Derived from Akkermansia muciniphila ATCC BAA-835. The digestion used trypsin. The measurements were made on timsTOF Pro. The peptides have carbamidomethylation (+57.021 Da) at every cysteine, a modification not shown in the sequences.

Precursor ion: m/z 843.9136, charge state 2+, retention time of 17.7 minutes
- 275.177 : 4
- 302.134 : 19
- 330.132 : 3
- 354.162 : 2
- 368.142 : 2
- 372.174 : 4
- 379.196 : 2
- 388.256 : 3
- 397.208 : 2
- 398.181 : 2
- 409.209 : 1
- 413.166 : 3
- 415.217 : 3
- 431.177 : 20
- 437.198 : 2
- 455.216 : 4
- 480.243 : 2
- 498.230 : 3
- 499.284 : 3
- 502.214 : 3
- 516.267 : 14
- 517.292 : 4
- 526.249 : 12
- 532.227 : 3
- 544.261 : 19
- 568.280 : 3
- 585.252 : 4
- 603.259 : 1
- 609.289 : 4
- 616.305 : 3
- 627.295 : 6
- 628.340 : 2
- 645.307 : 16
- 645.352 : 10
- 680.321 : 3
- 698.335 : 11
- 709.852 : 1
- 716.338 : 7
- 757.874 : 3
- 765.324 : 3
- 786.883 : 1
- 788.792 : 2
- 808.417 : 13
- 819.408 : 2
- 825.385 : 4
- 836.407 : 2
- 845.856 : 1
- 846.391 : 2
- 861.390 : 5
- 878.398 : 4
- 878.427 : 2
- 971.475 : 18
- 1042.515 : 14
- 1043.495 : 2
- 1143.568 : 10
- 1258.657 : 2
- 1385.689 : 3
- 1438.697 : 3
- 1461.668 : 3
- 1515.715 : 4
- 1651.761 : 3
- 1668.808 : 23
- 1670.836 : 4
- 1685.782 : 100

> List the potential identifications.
{"TAEELTAYYQELQK": "99%"}

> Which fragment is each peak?
302.134 -> b3, 354.162 -> internal EEL-H2O, 372.174 -> internal EEL, 388.256 -> y3, 413.166 -> b4-H2O, 415.217 -> internal ELTA, 431.177 -> b4, 499.284 -> y4-H2O, 516.267 -> a5, 517.292 -> y4, 526.249 -> b5-H2O, 544.261 -> b5, 627.295 -> b6-H2O, 628.340 -> y5-NH3, 645.307 -> b6, 645.352 -> y5, 698.335 -> b7-H2O, 716.338 -> b7, 757.874 -> y12++, 808.417 -> y6, 861.390 -> b8-H2O, 971.475 -> y7, 1042.515 -> y8, 1143.568 -> y9, 1385.689 -> y11

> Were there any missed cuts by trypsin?
Zero missed sites.

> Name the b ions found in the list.
b3, b4, b5, b6 and b7.